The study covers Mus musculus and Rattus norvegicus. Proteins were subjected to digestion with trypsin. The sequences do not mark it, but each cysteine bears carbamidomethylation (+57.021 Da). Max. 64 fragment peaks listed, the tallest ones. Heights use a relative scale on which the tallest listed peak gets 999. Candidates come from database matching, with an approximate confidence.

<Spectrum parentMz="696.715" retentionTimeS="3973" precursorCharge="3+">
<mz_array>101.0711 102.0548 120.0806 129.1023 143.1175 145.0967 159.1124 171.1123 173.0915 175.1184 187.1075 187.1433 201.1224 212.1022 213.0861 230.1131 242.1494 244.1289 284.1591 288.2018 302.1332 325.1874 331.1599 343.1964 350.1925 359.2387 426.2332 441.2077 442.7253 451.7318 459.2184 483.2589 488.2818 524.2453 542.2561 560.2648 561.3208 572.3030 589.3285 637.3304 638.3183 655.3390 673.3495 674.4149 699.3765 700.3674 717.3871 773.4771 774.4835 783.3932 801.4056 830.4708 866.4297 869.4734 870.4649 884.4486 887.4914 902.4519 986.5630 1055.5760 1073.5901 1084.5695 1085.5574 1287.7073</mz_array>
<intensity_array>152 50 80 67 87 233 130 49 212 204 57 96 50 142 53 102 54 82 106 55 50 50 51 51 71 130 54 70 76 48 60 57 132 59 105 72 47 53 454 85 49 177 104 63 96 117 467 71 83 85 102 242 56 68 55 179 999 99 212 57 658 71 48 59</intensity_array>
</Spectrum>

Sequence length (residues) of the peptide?
Residue count: 20.

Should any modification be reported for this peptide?
None to report.

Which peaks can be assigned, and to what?
175.1184 is y1 +R; 288.2018 is y2 +L; 359.2387 is y3 +A; 488.2818 is y4 +E; 589.3285 is y5 +T; 717.3871 is y6 +Q; 830.4708 is y7 +L; 887.4914 is y8 +G; 986.5630 is y9 +V; 1073.5901 is y10 +S; 173.0915 is b2 +TA; 230.1131 is b3 +G; 331.1599 is b4 +T; 459.2184 is b5 +Q; 560.2648 is b6 +T; 673.3495 is b7 +I; 801.4056 is b8 +Q; 902.4519 is b9 +T; 572.3030 is y5-17; 699.3765 is y6-18; 350.1925 is y6-18(2+); 869.4734 is y8-18; 870.4649 is y8-17; 1055.5760 is y10-18; 212.1022 is b3-18; 441.2077 is b5-18; 542.2561 is b6-18; 655.3390 is b7-18; 783.3932 is b8-18; 884.4486 is b9-18; 1084.5695 is b11-18; 145.0967 is a2; 143.1175 is int GL-28; 159.1124 is int SV-28; 171.1123 is int GL; 187.1075 is int SV; 201.1224 is int IS; 242.1494 is int IQ; 244.1289 is int SVG; 302.1332 is int TEA; 325.1874 is int QTI-18; 343.1964 is int QTI; 101.0711 is immonium Q; 102.0548 is immonium E; 1085.5574 is b11-18+i

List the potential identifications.
TAGTQTIQTISVGLQTEALR
How sure: 99%